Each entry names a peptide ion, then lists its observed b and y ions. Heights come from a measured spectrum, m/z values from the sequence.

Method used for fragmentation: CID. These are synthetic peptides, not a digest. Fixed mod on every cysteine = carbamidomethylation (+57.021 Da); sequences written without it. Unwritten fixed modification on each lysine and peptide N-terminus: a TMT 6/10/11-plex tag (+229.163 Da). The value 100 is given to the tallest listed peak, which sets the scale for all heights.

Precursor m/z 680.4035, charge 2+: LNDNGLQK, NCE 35
343.254 11 b1
376.276 26 y1
457.297 9 b2
504.334 14 y2
572.324 100 b3
617.418 6 y3
674.440 8 y4
686.367 5 b4
743.389 7 b5
788.483 98 y5
856.473 13 b6
903.510 9 y6
984.531 17 b7
1017.553 27 y7

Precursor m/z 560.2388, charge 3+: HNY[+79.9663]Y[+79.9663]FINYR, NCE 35
175.119 5 y1
241.140 5 b2(2+)
338.182 8 y2
356.692 2 y5(2+)
362.654 32 b3(2+)
367.229 17 b1
452.225 44 y3
478.207 1 y6(2+)
481.272 11 b2
484.169 100 b4(2+)
565.309 14 y4
599.722 6 y7(2+)
614.246 2 b6(2+)
656.744 8 y8(2+)
671.267 7 b7(2+)
712.378 31 y5
724.302 4 b3
752.799 5 b8(2+)
955.407 12 y6
967.331 5 b4
1114.400 3 b5

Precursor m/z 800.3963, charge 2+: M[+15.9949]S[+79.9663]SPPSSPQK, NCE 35
376.276 10 y1
377.206 8 b1
485.282 2 y7(2+)
504.334 2 y2
544.204 6 b2
601.387 39 y3
612.297 2 y9(2+)
631.236 4 b3
688.419 15 y4
728.289 26 b4
775.451 5 y5
872.504 11 y6
912.374 2 b6
969.557 100 y7
999.406 1 b7
1056.589 53 y8
1223.587 3 y9
1224.517 5 b9

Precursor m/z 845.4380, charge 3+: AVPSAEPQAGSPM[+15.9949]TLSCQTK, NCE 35
301.207 6 b1
376.276 44 y1
400.276 24 b2
477.323 17 y2
483.268 4 y6(2+)
497.328 2 b3
533.792 4 y7(2+)
584.361 7 b4
605.382 15 y3
655.398 56 b5
655.836 57 y9(2+)
699.352 17 y10(2+)
727.863 7 y11(2+)
763.381 67 y12(2+)
765.413 22 y4
784.440 100 b6
827.411 67 y13(2+)
852.445 69 y5
875.937 81 y14(2+)
881.493 11 b7
940.458 13 y15(2+)
965.529 13 y6
975.977 7 y16(2+)
1009.552 39 b8
1019.493 7 y17(2+)
1066.576 7 y7
1068.019 15 y18(2+)
1080.589 61 b9
1117.553 6 y19(2+)
1137.610 19 b10
1213.612 13 y8
1224.642 46 b11
1310.665 28 y9
1397.697 4 y10
1454.718 9 y11
1682.862 4 b15

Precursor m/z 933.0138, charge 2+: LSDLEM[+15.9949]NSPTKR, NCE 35
466.280 75 y6(2+)
545.313 100 b3
660.861 50 y9(2+)
730.477 25 y4
787.440 50 b5
1320.714 50 y9

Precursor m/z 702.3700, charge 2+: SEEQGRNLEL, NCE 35
317.202 4 b1
446.245 16 b2
458.738 17 b6(2+)
515.759 19 b7(2+)
572.301 17 b8(2+)
575.287 32 b3
636.823 100 b9(2+)
644.373 3 y5
760.367 6 b5
829.453 23 y7
916.469 3 b6
958.495 16 y8
1087.538 7 y9

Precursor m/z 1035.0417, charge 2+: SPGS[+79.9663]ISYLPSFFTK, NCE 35
317.202 11 b1
376.276 12 y1
414.255 2 b2
471.276 2 b3
477.323 5 y2
624.392 10 y3
771.460 4 y4
799.907 1 y11(2+)
828.418 29 y12(2+)
838.391 3 b6
858.492 4 y5
876.944 7 y13(2+)
955.545 100 y6
1001.454 9 b7
1068.629 30 y7
1114.538 29 b8
1231.692 13 y8
1318.724 25 y9
1431.808 20 y10
1592.760 2 b12
1655.828 14 y12
1693.808 1 b13
1752.881 12 y13

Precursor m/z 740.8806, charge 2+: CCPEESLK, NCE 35
376.276 35 y1
390.201 35 b1
489.360 14 y2
546.284 3 y7(2+)
550.232 41 b2
576.392 49 y3
647.284 1 b3
705.434 29 y4
776.327 26 b4
834.477 5 y5
905.369 41 b5
931.530 100 y6
992.401 18 b6
1091.560 45 y7
1105.486 21 b7

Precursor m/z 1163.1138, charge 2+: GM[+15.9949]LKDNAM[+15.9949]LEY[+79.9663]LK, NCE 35
376.276 14 y1
434.227 2 b2
489.360 6 y2
547.311 3 b3
732.389 23 y3
732.901 5 b9(2+)
797.423 1 b10(2+)
861.432 4 y4
889.962 2 y10(2+)
904.569 16 b4
918.938 7 b11(2+)
946.504 2 y11(2+)
974.516 19 y5
975.480 16 b12(2+)
1019.596 100 b5
1133.639 14 b6
1192.589 6 y7
1204.676 10 b7
1306.632 72 y8
1351.711 7 b8
1421.658 9 y9
1464.796 4 b9
1593.838 10 b10
1778.916 2 y10
1836.868 2 b11
1892.000 2 y11
1949.952 7 b12

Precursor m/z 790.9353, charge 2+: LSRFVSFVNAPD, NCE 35
231.098 5 y2
302.135 2 y3
343.254 3 b1
416.178 2 y4
430.286 2 b2
460.282 2 b6(2+)
515.246 3 y5
533.816 6 b7(2+)
576.296 5 y10(2+)
583.350 15 b8(2+)
586.387 3 b3
619.812 2 y11(2+)
640.372 90 b9(2+)
662.314 7 y6
675.890 100 b10(2+)
724.417 20 b11(2+)
733.456 16 b4
749.346 9 y7
832.524 6 b5
848.415 6 y8
919.556 5 b6
995.483 1 y9
1066.625 7 b7
1151.584 2 y10
1165.693 12 b8
1238.616 3 y11
1279.736 9 b9
1350.773 28 b10

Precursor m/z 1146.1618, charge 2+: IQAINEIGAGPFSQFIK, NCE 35
343.254 1 b1
376.276 10 y1
471.313 11 b2
489.360 6 y2
542.350 18 b3
636.428 10 y3
655.434 12 b4
761.927 1 y12(2+)
764.487 4 y4
769.477 11 b5
851.519 6 y5
898.520 42 b6
911.009 1 y15(2+)
998.587 4 y6
1011.604 100 b7
1068.625 26 b8
1095.640 18 y7
1152.661 8 y8
1196.684 18 b10
1223.699 15 y9
1280.720 60 y10
1293.736 1 b11
1393.804 18 y11
1440.805 3 b12
1522.847 1 y12
1527.837 3 b13
1636.890 15 y13
1655.895 3 b14
1749.974 7 y14
1802.964 6 b15
1821.011 7 y15
1916.048 10 b16
1949.069 3 y16

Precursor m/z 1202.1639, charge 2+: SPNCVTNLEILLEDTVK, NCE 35
376.276 26 y1
475.344 11 y2
528.298 7 b3
576.392 67 y3
688.329 22 b4
691.419 28 y4
701.424 11 y10(2+)
758.445 4 y11(2+)
787.397 26 b5
820.461 30 y5
858.503 4 y13(2+)
888.445 26 b6
933.545 50 y6
938.519 4 y14(2+)
995.540 7 y15(2+)
1002.488 39 b7
1044.066 17 y16(2+)
1046.630 83 y7
1115.572 43 b8
1159.714 100 y8
1244.614 54 b9
1288.756 43 y9
1357.698 39 b10
1401.840 17 y10
1470.782 33 b11
1515.883 20 y11
1583.866 24 b12
1616.931 35 y12
1712.909 20 b13
1715.999 9 y13
1827.936 43 b14
1876.030 9 y14
1928.984 7 b15
1990.073 2 y15

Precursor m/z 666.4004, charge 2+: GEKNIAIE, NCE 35
416.234 4 b2
444.271 16 b4(2+)
445.266 2 y4
500.813 26 b5(2+)
523.308 2 y7(2+)
536.332 86 b6(2+)
592.874 100 b7(2+)
887.535 1 b4
916.567 4 y6
1000.619 2 b5
1071.656 3 b6

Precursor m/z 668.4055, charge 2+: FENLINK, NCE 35
358.747 3 y4(2+)
376.276 77 y1
377.239 47 b1
415.768 4 y5(2+)
490.319 91 y2
506.281 73 b2
603.403 100 y3
620.324 69 b3
716.487 36 y4
733.408 82 b4
830.530 83 y5
846.492 74 b5
959.572 62 y6
960.535 58 b6